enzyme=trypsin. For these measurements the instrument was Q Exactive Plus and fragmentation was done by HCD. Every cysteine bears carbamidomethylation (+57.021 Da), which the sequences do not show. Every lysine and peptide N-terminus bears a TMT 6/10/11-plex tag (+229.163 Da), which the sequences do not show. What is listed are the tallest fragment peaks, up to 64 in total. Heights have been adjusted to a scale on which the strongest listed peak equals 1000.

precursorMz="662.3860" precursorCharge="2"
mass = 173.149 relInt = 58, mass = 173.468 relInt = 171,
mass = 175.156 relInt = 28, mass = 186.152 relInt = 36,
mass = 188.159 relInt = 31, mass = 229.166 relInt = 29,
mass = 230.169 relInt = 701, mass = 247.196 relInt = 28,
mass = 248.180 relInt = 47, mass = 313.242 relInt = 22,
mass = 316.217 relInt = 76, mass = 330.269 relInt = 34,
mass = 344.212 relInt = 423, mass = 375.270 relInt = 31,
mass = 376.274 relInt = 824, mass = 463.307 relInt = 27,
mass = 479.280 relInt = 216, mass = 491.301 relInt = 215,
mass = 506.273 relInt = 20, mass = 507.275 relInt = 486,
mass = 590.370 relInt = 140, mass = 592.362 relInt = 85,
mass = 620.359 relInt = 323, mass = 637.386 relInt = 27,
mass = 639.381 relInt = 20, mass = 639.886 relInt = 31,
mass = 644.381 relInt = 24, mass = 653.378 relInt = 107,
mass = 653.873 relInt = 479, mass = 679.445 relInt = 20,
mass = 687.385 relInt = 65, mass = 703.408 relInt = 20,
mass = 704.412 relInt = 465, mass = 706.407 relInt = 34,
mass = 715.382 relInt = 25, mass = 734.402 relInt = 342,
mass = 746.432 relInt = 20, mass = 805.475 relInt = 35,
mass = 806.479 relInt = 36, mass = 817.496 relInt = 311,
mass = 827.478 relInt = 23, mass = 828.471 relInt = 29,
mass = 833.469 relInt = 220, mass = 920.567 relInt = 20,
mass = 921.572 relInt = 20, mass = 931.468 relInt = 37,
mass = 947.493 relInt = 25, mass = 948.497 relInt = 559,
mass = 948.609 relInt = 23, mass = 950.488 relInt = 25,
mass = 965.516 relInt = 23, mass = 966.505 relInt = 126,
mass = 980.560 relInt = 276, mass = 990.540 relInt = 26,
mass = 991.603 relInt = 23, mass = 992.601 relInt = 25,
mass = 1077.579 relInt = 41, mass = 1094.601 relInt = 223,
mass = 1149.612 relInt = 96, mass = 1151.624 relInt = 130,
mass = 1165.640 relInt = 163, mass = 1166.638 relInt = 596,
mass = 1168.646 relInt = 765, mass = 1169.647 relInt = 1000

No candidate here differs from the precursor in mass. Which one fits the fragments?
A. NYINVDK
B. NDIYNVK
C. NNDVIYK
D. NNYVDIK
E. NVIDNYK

Result: A, NYINVDK. Count of matched b and y ions: 12 for A, 4 for B, 4 for C, 4 for D and 5 for E.

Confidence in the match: 99%
Annotation: 230.169 -> tag ion, 316.217 -> a1, 344.212 -> b1, 376.274 -> y1, 479.280 -> a2, 491.301 -> y2, 507.275 -> b2, 590.370 -> y3, 592.362 -> a3, 620.359 -> b3, 653.378 -> parent-H2O++, 653.873 -> parent-NH3++, 687.385 -> y4-NH3, 704.412 -> y4, 706.407 -> a4, 734.402 -> b4, 805.475 -> a5, 806.479 -> a5 M+1, 817.496 -> y5, 833.469 -> b5, 931.468 -> b6-NH3, 948.497 -> b6, 980.560 -> y6